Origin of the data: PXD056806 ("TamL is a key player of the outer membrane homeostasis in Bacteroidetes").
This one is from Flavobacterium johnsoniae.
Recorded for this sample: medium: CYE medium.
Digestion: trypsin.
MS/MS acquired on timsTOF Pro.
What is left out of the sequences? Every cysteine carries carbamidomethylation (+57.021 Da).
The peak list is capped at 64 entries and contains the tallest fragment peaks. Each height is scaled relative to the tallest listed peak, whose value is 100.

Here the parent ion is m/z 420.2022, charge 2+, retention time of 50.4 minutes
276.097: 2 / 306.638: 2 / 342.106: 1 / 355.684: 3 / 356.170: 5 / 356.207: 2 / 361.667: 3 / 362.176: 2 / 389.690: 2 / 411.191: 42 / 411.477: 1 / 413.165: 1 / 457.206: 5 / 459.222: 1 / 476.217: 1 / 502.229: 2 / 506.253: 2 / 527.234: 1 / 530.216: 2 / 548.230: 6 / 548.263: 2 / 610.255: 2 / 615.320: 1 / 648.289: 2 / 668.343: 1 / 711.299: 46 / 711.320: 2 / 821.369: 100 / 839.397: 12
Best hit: KTDNM[+15.9949]SK
Confidence in the match: probable
Alternative assignments: none close
Mods: oxidation on M5
Calculated mass: 838.3855 Da
Mass error: +5.2 ppm
Explained intensity: 41%
Backbone bonds with an ion: 3 of 6
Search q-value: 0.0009
Source protein: MFS transporter (BKM63_07360, A0A1J7CM81)
Organism: Flavobacterium johnsoniae
Residues whose order the peaks leave open: D3-N4, M5-K7
Annotated peaks: 411.19 [precursor-H2O^2], 459.22 [b4], 610.26 [y5], 711.30 [y6], 839.40 [precursor]